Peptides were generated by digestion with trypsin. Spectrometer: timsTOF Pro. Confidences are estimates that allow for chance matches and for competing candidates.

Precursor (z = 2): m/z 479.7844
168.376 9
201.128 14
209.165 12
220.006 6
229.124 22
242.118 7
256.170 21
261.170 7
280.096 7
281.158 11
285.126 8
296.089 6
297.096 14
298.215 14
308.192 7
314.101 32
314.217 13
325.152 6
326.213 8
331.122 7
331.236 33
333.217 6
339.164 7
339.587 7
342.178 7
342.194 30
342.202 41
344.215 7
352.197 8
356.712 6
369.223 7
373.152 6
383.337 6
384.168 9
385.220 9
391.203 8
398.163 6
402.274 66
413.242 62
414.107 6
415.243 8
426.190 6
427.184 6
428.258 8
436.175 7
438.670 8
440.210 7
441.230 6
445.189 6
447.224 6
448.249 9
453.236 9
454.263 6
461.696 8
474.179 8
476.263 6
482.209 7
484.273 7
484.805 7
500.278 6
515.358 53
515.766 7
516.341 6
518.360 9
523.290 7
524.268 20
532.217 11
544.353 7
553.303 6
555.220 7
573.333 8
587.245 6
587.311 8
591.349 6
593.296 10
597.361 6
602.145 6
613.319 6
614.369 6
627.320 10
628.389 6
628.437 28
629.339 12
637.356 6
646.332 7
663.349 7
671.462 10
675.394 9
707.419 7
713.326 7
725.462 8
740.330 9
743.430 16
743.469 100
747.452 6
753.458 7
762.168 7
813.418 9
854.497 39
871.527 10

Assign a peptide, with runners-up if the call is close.
SQDLLALAK
Confidence: firm

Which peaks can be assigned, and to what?
- 743.469: y7
- 402.274: y4
- 413.242: int. DLLA
- 515.358: y5
- 342.202: int. DLL
- 854.497: y8-17
- 331.236: y3
- 314.101: b3-17
- 628.437: y6
- 298.215: int. LLA
- 871.527: y8
- 725.462: y7-18
- 331.122: b3
- 427.184: b4-17

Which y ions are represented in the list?
y3, y4, y5, y6, y7 and y8.

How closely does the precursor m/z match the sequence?
The mass error is +5.0 ppm, as the calculated m/z is 479.7820.